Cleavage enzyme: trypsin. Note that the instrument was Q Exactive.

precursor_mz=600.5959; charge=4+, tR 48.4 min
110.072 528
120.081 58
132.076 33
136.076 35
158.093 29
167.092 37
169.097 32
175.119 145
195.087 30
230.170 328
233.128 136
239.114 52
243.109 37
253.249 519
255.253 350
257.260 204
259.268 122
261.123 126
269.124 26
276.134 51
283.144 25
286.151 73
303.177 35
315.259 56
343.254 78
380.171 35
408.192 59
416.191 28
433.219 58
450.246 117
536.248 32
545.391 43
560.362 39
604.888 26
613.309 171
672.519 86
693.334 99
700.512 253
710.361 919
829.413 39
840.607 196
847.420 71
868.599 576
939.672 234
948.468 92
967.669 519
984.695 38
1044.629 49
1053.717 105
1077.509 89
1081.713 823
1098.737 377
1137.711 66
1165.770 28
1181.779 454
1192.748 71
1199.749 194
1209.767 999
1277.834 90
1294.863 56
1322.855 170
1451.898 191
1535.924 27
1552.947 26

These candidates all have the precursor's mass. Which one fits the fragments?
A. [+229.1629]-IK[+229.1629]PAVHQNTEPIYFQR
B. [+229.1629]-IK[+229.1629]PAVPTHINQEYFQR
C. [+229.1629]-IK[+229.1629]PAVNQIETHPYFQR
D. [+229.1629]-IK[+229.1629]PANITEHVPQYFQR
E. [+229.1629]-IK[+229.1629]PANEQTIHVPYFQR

C fits best. The b and y ions that match come to 8 for A, 9 for B, 18 for C, 7 for D and 8 for E.

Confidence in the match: near certain
Peaks accounted for: b7 (1209.767), y5 (710.361), b6 (1081.713), b4 (868.599), immonium H (110.072), b5 (967.669), a7 (1181.779), cleaved tag (230.170), b2 (700.512), a5 (939.672), a4 (840.607), b9 (1451.898), y4 (613.309), b8 (1322.855), y1 (175.119), int PY-CO (233.128), int PY (261.123), y3 (450.246), a6 (1053.717), y5-NH3 (693.334), y7 (948.468), y8 (1077.509), a2 (672.519), b1 (343.254), y2-NH3 (286.151), b7-NH3 (1192.748), y6 (847.420), int PYF (408.192), immonium F (120.081), y3-NH3 (433.219), a1 (315.259), a8 (1294.863), int TH (239.114), int FQ (276.134), int NQ (243.109), immonium Y (136.076), y2 (303.177), int PA (169.097), int PYFQ (536.248), y1-NH3 (158.093), b10-NH3 (1535.924), b10 (1552.947), y6(3+) (283.144)